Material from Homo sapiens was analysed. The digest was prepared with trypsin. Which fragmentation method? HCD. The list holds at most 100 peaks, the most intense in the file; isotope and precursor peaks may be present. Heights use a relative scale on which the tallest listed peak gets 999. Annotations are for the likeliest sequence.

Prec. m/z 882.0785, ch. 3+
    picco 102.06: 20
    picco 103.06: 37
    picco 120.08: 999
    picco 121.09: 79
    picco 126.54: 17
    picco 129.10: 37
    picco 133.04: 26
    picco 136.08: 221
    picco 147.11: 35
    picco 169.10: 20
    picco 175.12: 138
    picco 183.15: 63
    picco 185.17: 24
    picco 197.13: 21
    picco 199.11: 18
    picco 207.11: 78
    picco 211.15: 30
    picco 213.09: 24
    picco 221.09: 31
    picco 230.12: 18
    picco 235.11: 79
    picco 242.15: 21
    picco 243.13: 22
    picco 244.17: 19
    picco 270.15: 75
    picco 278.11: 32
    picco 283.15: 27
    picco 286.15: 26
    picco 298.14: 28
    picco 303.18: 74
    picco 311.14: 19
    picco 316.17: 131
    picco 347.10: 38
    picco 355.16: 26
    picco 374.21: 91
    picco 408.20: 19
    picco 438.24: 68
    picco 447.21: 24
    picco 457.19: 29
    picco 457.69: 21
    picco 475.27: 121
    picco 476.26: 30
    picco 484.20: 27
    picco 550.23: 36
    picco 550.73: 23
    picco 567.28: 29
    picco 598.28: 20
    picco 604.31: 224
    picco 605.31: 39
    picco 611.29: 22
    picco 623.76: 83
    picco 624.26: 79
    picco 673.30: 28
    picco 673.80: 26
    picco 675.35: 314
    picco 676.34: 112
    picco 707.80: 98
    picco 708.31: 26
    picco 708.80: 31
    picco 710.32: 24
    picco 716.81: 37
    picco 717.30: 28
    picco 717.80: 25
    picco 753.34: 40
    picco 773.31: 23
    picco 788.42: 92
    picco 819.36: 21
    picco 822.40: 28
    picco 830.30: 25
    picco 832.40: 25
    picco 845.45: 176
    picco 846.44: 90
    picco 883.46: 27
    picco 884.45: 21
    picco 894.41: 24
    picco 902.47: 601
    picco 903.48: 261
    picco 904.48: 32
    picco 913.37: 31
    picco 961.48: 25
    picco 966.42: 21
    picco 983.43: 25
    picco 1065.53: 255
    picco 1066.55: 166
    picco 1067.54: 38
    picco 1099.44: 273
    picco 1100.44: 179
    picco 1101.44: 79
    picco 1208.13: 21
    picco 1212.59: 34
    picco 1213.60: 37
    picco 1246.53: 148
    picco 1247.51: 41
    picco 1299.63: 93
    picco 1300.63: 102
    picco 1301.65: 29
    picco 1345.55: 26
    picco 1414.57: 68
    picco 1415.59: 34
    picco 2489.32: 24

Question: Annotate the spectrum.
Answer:
102.06  immonium E
120.08  immonium F
121.09  immonium F iso1
133.04  immonium C(cam)
136.08  immonium Y
169.10  int(PA)
175.12  y(1)
199.11  b(2)
207.11  int(SF-CO)
221.09  int(YG)
235.11  int(SF)
242.15  a(3)
270.15  b(3)
278.11  int(YGG)
283.15  int(FY-CO)
286.15  y(2)-NH3
298.14  int(PAE)
303.18  y(2)
311.14  int(FY)
347.10  int(GQ[Deamidated]C[Carbamidomethyl])
355.16  int(PAEG)
374.21  y(3)
438.24  b(5)
475.27  y(4)
484.20  int(PAEGQ[Deamidated])
567.28  b(6)
598.28  y(11)-NH3 2+
604.31  y(5)
605.31  y(5) iso1
675.35  y(6)
753.34  b(8)
788.42  y(7)
822.40  y(15)-NH3 2+
845.45  y(8)
902.47  y(9)
903.48  y(9) iso1
904.48  y(9) iso2
913.37  b(9)
966.42  b(10)-H2O
1065.53  y(10)
1099.44  b(11)
1100.44  b(11) iso1
1101.44  b(11) iso2
1212.59  y(11)
1213.60  y(11) iso1
1246.53  b(12)
1299.63  y(12)
1300.63  y(12) iso1
1345.55  b(13)
1414.57  b(14)-H2O
1415.59  b(14)-H2O iso1

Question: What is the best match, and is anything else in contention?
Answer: TPAPAEGQ[Deamidated]C[Carbamidomethyl]ADFVSFYGGLAETAQR (confidence 99%)

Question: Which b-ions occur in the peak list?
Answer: b2, b3, b5, b6, b8, b9, b11, b12 and b13.

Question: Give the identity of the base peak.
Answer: m/z 120.08 is labelled immonium F, which refers to the immonium ion of phenylalanine.

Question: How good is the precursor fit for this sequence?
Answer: Error in ppm: +8.5 (calculated m/z 882.0710).